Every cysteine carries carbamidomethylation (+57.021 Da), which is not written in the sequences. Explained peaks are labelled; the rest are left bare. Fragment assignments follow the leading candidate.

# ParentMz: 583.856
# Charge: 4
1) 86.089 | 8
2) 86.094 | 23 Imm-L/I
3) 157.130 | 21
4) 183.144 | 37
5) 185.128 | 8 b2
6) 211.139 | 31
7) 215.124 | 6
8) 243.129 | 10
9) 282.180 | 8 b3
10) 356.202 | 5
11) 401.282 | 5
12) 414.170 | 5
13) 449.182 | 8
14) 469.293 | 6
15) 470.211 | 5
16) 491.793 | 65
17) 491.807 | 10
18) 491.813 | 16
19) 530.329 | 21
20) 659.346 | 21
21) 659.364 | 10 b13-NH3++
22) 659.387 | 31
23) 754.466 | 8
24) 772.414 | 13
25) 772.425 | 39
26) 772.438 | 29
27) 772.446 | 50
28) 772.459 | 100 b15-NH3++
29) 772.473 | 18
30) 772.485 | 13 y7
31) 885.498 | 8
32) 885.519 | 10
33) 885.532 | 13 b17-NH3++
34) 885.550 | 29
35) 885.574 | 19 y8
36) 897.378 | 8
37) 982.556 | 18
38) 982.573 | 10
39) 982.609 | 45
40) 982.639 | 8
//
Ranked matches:
  LAPRGAWTPLASILLLLLGPLF (uncertain)
Measured neutral mass: 2331.395 Da

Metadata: Sampled organism(s): Homo sapiens. Deep one-shot shotgun proteome profiling of an adult human dermal fibroblast cell line using a two-meter monolithic silica C18 capillary column without prefractionation. Triplicate measurements were merged to build a customised protein database for a project on iPS cells. Digestion protease: trypsin. These spectra were measured on TripleTOF 5600.